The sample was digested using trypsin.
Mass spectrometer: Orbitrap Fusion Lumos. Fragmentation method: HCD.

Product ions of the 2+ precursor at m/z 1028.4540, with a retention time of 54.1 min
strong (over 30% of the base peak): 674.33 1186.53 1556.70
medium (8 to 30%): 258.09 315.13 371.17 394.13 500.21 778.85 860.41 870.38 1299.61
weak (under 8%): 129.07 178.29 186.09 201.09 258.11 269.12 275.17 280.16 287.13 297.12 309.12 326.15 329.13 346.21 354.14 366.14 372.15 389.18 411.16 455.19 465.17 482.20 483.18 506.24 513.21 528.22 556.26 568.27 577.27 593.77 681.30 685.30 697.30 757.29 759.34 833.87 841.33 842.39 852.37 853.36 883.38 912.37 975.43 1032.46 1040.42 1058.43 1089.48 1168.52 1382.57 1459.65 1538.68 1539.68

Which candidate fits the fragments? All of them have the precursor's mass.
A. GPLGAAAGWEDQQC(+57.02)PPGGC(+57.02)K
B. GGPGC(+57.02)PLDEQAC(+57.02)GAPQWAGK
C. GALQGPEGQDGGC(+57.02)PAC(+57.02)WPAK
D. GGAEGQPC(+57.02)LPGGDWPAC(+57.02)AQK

Answer: D
The number of matched b and y ions is 1 for A, 3 for B, 1 for C and 22 for D.

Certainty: almost certain, 99%
Identified fragments:
| m/z | ion |
|---|---|
| 129.07 | internal GA |
| 186.09 | b3 |
| 201.09 | internal AE |
| 258.09 | internal PC(+57.02) |
| 258.11 | internal GAE |
| 275.17 | y2 |
| 287.13 | a4 |
| 297.12 | b4-H2O |
| 315.13 | b4 |
| 329.13 | internal PAC(+57.02) |
| 346.21 | y3 |
| 354.14 | b5-H2O |
| 371.17 | internal PC(+57.02)L |
| 372.15 | b5 |
| 482.20 | b6-H2O |
| 483.18 | b6-NH3 |
| 500.21 | b6 |
| 506.24 | y4 |
| 513.21 | internal PGGDW |
| 528.22 | internal PAC(+57.02)AQ |
| 577.27 | y5 |
| 593.77 | y11²⁺ |
| 674.33 | y6 |
| 757.29 | b8 |
| 778.85 | y14²⁺ |
| 833.87 | y15-H2O²⁺ |
| 842.39 | a9 |
| 852.37 | b9-H2O |
| 853.36 | b9-NH3 |
| 860.41 | y7 |
| 870.38 | b9 |
| 975.43 | y8 |
| 1032.46 | y9 |
| 1089.48 | y10 |
| 1168.52 | y11-H2O |
| 1186.53 | y11 |
| 1299.61 | y12 |
| 1382.57 | b14 |
| 1459.65 | y13 |
| 1538.68 | y14-H2O |
| 1539.68 | y14-NH3 |
| 1556.70 | y14 |